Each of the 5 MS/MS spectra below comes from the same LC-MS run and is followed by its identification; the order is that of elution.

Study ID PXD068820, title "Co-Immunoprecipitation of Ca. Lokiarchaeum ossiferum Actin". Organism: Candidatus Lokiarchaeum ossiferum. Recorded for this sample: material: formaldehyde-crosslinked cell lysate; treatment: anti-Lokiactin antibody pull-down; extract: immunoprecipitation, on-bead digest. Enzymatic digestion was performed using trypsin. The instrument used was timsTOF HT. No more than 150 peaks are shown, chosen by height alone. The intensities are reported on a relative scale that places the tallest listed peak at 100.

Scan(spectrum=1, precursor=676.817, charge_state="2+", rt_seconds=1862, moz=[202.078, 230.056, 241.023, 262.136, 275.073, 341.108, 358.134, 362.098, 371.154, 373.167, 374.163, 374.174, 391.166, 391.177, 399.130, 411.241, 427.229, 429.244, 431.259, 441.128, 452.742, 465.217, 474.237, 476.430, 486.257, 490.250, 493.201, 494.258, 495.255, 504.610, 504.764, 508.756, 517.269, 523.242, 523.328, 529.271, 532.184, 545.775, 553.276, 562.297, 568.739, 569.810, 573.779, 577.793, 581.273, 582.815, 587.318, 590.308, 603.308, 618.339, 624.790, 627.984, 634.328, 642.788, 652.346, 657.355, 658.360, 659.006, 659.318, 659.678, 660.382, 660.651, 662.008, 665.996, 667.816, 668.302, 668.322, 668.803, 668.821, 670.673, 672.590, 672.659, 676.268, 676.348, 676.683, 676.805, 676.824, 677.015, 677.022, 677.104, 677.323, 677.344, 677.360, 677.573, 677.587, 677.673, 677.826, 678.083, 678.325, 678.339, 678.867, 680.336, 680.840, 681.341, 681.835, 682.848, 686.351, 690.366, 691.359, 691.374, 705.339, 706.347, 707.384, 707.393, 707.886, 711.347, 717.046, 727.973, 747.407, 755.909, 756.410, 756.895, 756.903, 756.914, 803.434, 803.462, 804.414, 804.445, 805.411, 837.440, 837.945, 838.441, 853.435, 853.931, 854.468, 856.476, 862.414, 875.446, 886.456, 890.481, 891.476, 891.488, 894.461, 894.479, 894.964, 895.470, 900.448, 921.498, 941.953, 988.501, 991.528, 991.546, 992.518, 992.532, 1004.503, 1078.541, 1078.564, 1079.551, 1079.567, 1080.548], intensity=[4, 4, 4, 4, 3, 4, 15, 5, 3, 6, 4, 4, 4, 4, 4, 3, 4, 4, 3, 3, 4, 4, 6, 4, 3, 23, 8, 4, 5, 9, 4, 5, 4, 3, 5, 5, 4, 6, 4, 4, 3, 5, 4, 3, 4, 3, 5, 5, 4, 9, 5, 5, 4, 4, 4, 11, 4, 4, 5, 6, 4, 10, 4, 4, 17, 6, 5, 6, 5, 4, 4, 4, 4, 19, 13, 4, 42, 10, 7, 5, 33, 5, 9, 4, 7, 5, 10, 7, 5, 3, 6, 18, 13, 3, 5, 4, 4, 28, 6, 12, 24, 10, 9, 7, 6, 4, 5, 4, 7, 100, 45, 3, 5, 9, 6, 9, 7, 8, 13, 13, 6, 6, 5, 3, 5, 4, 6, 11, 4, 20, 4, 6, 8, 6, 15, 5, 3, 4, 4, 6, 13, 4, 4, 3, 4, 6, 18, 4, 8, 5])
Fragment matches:
262.14	y2 +DK
391.18	y3 +E
490.25	y4 +V
690.37	y6 +SI
803.46	y7 +I
890.48	y8 +S
991.53	y9 +T
1078.56	y10 +S
373.17	y3-H2O
532.18	b5-H2O
667.82	p-H2O++
668.30	p-NH3++
676.82	p++
668.32	p-H2O++ iso1
668.80	p-NH3++ iso1
668.82	p-H2O++ iso2
691.37	y6 iso1
891.48	y8 iso1
891.49	y8 iso1
992.53	y9 iso1
1079.57	y10 iso1
Rank 1: C(cam)NSTSISIVEDK
Est. probability: 0.99
Modified residues: carbamidomethylation on C1; Calculated mass: 1351.6289 Da; Share of listed intensity explained: 21%; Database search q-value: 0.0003; From protein: Chromosome partition protein Smc (NEF87_003522, A0ABY6HUP1)

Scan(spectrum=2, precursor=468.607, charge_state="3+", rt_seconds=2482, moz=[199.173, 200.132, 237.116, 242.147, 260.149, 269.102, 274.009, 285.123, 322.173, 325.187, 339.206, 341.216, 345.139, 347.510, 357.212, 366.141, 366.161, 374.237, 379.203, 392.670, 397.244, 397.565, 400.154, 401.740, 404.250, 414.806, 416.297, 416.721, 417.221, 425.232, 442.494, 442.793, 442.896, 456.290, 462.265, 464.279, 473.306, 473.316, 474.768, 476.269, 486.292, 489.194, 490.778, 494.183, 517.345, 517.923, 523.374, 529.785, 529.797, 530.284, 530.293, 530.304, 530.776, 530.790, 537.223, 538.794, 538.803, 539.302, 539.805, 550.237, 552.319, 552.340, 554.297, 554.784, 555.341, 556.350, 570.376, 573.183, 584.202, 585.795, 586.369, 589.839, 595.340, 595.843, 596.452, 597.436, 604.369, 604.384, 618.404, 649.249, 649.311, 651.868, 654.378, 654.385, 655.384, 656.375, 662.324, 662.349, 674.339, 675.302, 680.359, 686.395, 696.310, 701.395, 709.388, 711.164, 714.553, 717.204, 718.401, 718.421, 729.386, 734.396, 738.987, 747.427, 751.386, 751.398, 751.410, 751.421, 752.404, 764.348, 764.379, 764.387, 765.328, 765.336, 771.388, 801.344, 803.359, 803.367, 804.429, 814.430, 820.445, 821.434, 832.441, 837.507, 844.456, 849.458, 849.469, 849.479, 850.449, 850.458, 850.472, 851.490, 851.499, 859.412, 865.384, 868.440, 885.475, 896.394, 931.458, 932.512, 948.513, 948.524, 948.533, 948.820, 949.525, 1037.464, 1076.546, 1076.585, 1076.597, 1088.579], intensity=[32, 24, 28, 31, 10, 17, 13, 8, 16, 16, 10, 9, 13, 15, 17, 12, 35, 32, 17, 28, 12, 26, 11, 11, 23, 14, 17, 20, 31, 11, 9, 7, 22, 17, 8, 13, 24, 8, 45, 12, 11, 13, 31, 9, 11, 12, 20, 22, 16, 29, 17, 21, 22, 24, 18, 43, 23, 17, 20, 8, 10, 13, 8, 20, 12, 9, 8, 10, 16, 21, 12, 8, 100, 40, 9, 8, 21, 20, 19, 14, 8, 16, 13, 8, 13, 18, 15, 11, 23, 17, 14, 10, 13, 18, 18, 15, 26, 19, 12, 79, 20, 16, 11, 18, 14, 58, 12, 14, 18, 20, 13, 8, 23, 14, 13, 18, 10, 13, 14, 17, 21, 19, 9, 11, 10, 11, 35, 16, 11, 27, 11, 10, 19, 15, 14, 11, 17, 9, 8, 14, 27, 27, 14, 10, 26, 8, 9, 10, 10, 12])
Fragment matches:
416.30	y3 +IRK
517.35	y4 +T
604.38	y5 +S
718.42	y6 +N
849.47	y7 +M
425.23	y7++
948.53	y8 +V
474.77	y8++
1076.59	y9 +Q
538.79	y9++
595.34	y10++ +I
456.29	b4
555.34	b5 +V
686.40	b6 +M
586.37	y5-H2O
701.40	y6-NH3
832.44	y7-NH3
416.72	y7-NH3++
529.80	y9-H2O++
530.28	y9-NH3++
341.22	IQV internal
595.84	y10++ iso1
Rank 1: TLIQVMNSTIRK
Est. probability: 0.99
Modified residues: none; Calculated mass: 1402.7966 Da; Share of listed intensity explained: 22%; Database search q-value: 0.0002; From protein: Transcription termination factor FttA (fttA, A0ABY6HV29)

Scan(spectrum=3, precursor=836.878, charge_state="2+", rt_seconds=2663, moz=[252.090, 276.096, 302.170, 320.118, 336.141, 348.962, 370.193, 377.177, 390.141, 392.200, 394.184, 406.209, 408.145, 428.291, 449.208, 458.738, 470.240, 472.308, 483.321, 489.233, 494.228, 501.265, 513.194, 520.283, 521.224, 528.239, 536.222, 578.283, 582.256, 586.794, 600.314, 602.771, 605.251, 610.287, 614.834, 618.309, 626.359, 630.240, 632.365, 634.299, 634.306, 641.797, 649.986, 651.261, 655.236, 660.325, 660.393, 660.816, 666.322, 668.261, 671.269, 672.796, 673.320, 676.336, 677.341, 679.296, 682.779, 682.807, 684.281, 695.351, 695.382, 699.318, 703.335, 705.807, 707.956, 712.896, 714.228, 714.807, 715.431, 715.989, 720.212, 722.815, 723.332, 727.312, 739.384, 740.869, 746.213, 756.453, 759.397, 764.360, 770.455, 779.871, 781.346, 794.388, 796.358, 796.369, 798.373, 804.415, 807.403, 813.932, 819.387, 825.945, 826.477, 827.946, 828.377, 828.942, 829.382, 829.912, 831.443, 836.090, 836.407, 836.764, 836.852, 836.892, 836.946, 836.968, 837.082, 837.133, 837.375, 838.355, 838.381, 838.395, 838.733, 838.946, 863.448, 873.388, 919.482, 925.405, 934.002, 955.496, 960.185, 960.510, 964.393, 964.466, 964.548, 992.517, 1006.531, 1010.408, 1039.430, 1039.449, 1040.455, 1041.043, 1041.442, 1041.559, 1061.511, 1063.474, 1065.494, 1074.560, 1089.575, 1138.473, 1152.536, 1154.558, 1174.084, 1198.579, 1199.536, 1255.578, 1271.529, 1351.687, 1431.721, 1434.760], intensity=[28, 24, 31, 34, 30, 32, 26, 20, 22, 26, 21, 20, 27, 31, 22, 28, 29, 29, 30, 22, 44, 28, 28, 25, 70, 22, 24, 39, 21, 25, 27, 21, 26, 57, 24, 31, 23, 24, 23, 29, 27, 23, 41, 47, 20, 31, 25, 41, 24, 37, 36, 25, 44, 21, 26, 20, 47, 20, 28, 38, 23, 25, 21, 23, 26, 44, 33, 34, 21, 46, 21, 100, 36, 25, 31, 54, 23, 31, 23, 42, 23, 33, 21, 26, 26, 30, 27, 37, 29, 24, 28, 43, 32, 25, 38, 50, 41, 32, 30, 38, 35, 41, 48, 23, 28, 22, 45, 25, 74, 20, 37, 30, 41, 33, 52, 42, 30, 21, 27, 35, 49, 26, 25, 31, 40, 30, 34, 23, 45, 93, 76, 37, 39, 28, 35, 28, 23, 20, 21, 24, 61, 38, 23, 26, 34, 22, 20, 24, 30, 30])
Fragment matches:
610.29	y5
796.36	y6 +W
925.41	y7 +E
1039.45	y8 +N
1152.54	y9 +I
722.82	y11++ +YE
521.22	b4
634.31	b5 +I
1063.47	b8 +NEW
828.38	p-NH3++
1040.46	y8 iso1
Rank 1: IDYEINEWYGNEK
Est. probability: 0.90
Modified residues: none; Calculated mass: 1671.7417 Da; Share of listed intensity explained: 12%; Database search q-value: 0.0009; From protein: Ig-like domain-containing protein (NEF87_000686, A0ABY6HPE0)

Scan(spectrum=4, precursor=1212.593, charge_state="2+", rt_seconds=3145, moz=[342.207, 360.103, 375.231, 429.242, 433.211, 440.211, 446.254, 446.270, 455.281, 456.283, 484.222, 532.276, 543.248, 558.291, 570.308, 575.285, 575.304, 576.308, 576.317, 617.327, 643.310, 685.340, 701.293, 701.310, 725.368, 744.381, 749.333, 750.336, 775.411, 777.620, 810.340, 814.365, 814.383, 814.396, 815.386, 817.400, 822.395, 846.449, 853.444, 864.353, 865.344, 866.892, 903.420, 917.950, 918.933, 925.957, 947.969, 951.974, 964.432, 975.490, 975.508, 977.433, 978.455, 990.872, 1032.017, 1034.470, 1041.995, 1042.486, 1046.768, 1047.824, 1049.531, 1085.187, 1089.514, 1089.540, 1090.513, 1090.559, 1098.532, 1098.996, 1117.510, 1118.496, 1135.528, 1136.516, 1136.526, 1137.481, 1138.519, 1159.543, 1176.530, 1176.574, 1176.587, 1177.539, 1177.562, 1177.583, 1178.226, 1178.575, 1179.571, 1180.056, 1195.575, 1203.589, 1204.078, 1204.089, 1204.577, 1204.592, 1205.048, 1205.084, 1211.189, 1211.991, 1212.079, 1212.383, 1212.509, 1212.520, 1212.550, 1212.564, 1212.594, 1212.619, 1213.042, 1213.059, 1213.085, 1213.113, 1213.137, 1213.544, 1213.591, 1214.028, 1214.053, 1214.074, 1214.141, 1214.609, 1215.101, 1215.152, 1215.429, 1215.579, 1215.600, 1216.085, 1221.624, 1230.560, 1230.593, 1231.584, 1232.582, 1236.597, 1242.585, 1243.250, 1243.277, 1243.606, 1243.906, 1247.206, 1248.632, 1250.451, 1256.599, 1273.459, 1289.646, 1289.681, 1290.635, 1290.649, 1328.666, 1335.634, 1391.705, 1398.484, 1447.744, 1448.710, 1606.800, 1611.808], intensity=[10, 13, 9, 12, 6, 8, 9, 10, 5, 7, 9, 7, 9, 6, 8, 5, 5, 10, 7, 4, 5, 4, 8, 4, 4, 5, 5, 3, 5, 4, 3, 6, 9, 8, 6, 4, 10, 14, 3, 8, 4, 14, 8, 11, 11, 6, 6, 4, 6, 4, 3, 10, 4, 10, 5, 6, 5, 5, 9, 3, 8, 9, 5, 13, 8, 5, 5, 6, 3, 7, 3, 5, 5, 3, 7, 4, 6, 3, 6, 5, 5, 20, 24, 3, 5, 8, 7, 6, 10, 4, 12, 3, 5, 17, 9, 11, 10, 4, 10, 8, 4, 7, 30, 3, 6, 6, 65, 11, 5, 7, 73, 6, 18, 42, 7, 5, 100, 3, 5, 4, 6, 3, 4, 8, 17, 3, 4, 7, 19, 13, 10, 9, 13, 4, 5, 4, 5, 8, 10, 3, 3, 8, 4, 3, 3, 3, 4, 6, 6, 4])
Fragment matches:
446.25	y4
575.30	y5 +E
775.41	y7 +TV
846.45	y8 +A
975.49	y9 +E
1089.54	y10 +N
1176.59	y11 +S
1289.65	y12 +I
1447.74	y14 +GT
1042.00	y19++
1098.53	y20++ +I
342.21	b3 +DLI
455.28	b4 +I
570.31	b5 +D
685.34	b6 +D
814.38	b7 +E
977.43	b8 +Y
1034.47	b9 +G
1135.53	b10 +T
1335.63	b12 +IS
429.24	y4-NH3
1159.54	y11-NH3
918.93	y17-H2O++
1089.51	y20-H2O++
1117.51	b10-H2O
1230.59	b11-H2O
1203.59	p-H2O++
1204.08	p-NH3++
360.10	DDE internal
815.39	b7 iso1
1204.09	p-H2O++ iso1
1204.58	p-NH3++ iso1
1204.59	p-H2O++ iso2
1205.08	p-NH3++ iso2
1290.65	y12 iso1
Rank 1: DLIIDDEYGTISNEATVEEVAK
Est. probability: 0.99
Modified residues: none; Calculated mass: 2423.1591 Da; Share of listed intensity explained: 20%; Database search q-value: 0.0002; From protein: CBS domain-containing protein (NEF87_001692, A0ABY6HPI2)

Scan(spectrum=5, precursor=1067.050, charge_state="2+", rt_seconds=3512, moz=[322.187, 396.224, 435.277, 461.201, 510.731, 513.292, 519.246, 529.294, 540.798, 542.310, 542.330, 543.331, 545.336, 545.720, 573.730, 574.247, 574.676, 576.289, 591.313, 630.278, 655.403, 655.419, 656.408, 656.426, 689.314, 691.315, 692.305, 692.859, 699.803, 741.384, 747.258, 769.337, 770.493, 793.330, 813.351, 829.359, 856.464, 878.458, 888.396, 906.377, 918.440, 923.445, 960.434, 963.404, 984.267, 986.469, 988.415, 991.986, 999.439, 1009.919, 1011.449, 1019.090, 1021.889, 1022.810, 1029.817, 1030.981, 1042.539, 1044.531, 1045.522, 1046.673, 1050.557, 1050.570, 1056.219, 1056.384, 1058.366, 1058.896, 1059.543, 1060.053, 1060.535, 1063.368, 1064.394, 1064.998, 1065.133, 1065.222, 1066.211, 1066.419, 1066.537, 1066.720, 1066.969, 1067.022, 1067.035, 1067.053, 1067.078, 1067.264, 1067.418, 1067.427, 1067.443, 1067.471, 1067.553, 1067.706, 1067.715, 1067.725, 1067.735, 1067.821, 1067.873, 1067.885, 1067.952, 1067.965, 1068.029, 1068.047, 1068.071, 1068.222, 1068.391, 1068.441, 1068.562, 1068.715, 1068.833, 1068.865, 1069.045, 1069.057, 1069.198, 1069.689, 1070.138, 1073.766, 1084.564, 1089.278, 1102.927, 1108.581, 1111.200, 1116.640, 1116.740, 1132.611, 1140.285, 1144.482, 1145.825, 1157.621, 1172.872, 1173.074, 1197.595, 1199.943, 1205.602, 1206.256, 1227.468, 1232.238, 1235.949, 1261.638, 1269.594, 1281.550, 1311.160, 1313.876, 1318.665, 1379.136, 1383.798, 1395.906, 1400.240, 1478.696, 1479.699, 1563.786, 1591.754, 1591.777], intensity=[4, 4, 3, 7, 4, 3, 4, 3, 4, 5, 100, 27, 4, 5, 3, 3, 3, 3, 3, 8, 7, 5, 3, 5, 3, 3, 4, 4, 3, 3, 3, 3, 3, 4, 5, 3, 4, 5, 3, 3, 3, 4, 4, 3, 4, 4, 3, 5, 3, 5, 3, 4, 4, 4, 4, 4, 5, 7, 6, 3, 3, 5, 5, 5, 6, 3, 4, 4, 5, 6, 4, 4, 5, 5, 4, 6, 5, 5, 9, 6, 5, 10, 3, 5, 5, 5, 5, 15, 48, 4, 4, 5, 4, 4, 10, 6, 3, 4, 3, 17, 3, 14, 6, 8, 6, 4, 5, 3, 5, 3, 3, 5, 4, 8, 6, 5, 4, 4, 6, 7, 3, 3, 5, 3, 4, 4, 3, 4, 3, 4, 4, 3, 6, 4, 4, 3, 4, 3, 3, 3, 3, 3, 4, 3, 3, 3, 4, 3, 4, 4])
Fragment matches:
542.33	y5
655.42	y6 +I
1116.64	y10
461.20	b4
689.31	b6 +ID
888.40	b8 +QA
1478.70	b13
1591.78	b14 +I
999.44	b9-H2O
1067.05	p++
396.22	PNIA internal
543.33	y5 iso1
1479.70	b13 iso1
Rank 1: MISEIDQAENSFLIPNIAK
Est. probability: 0.90
Modified residues: none; Calculated mass: 2132.0824 Da; Share of listed intensity explained: 22%; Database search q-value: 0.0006; From protein: Uncharacterized protein (NEF87_003947, A0ABY6HZA1)